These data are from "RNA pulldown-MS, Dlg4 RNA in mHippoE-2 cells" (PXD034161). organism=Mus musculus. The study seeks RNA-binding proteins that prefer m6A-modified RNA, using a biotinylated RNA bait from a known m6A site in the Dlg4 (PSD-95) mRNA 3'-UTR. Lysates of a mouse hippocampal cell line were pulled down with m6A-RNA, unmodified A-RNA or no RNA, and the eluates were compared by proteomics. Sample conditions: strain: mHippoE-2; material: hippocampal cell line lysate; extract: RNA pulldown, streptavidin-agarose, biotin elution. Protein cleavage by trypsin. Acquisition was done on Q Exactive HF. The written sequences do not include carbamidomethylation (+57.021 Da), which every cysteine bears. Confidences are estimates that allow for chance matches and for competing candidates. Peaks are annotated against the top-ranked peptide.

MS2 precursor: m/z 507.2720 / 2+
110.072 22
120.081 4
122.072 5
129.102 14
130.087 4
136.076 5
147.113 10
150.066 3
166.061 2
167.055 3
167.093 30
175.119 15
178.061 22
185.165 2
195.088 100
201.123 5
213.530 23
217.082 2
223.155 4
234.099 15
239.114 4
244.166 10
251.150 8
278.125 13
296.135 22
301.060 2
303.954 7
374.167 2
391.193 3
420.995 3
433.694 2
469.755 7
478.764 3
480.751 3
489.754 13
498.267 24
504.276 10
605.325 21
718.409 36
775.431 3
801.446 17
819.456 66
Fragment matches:
175.119	y1 +R
391.193	y3 +SE
504.276	y4 +L
605.325	y5 +T
718.409	y6 +L
819.456	y7 +T
478.764	y8(2+) +H
195.088	b2 +GH
296.135	b3 +T
374.167	y3-NH3
801.446	y7-H2O
469.755	y8-H2O(2+)
278.125	b3-H2O
167.093	a2
498.267	precursor-H2O(2+)
201.123	int(LS)
217.082	int(SE)
239.114	int(HT)
110.072	Imm-H
Peptide call: GHTLTLSER
Reliability: 0.99
Modified residues: none
Precursor mass error: -0.7 ppm
Explained intensity: 70%
Cleavages seen: 7 of 8
Protein: Propionyl-CoA carboxylase alpha chain, mitochondrial (Pcca, Q91ZA3)
Measured neutral mass: 1012.529 Da
Residues the ladder does not order: S7-E8